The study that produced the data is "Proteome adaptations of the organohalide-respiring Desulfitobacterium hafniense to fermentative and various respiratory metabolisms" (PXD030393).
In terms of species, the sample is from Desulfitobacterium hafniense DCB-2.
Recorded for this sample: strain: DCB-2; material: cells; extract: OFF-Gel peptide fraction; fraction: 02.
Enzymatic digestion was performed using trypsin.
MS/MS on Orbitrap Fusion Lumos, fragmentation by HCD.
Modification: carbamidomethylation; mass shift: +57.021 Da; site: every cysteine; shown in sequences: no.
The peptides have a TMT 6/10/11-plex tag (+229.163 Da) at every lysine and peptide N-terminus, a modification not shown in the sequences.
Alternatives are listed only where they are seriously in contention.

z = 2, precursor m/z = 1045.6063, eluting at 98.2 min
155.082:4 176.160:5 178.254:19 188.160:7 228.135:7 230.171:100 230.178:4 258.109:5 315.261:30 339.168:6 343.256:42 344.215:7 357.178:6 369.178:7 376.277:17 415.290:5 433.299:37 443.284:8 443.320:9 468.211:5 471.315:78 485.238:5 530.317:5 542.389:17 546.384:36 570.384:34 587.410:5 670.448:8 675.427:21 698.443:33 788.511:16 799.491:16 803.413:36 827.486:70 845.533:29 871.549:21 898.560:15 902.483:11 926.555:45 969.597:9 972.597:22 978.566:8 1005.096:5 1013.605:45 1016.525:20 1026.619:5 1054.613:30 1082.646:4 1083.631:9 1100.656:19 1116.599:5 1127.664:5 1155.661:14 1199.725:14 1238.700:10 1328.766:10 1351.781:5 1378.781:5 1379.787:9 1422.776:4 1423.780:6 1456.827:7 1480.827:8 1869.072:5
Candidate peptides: {"IQVQEVQTM[Oxidation]LELGK": 0.99}
Mods: oxidation on M9
Calculated monoisotopic mass: 2089.1859 Da
Precursor error: +5.8 ppm
Taxon: Desulfitobacterium hafniense
Neutral mass: 2089.198 Da
Residues whose order the peaks leave open: none
Peak labels: 376.28 (y1) | 433.30 (y2) | 546.38 (y3) | 675.43 (y4) | 788.51 (y5) | 343.26 (b1) | 471.32 (b2) | 570.38 (b3) | 698.44 (b4) | 827.49 (b5) | 926.56 (b6) | 1054.61 (b7) | 1155.66 (b8) | 415.29 (y2-H2O) | 871.55 (y6-CH4SO) | 972.60 (y7-CH4SO) | 1100.66 (y8-CH4SO) | 1199.73 (y9-CH4SO) | 1328.77 (y10-CH4SO) | 1456.83 (y11-CH4SO) | 1238.70 (b9-CH4SO) | 1351.78 (b10-CH4SO) | 1480.83 (b11-CH4SO) | 315.26 (a1) | 443.32 (a2) | 542.39 (a3) | 670.45 (a4) | 799.49 (a5) | 898.56 (a6) | 1026.62 (a7) | 1127.66 (a8) | 1013.61 (prec-CH4SO 2+) | 228.14 (int. QV) | 258.11 (int. QE) | 339.17 (int. VQE-H2O) | 357.18 (int. VQE) | 485.24 (int. QVQE) | 230.17 (cleaved tag)